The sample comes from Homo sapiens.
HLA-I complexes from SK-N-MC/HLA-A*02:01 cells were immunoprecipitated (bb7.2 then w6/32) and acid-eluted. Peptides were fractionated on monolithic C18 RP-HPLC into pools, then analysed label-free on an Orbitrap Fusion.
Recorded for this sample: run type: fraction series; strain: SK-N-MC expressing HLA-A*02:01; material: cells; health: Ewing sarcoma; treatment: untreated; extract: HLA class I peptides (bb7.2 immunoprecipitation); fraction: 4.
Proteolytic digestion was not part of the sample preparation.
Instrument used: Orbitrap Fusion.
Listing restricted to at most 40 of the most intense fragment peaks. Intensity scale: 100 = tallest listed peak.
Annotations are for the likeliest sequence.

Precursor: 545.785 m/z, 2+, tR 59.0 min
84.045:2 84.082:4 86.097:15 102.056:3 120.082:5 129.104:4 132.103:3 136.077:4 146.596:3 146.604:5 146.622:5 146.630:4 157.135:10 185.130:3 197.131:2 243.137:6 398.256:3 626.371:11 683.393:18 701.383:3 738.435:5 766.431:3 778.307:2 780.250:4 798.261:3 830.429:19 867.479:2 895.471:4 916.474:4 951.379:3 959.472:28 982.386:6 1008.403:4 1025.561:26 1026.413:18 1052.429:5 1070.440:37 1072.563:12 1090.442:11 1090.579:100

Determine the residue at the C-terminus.
Leucine or isoleucine, written L/I.

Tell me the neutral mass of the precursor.
Take the m/z, subtract 1.00728, multiply what remains by 2, and you get 1089.555 Da.

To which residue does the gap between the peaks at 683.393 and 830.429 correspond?
The observed gap, 147.036, agrees with the residue mass of methionine (M) with oxidation, 147.035.

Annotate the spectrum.
132.103: y1+, 398.256: b3+, 626.371: b5+, 683.393: b6+, 830.429: b7+, 959.472: b8+, 243.137: y2-H2O+, 766.431: b7-CH4SO+, 895.471: b8-CH4SO+, 84.045: imm(E-H2O), 86.097: imm(L/I), 102.056: imm(E)

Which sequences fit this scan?
RLQDLGM(ox)EL, probability 0.99

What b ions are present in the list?
b3, b5, b6, b7 and b8.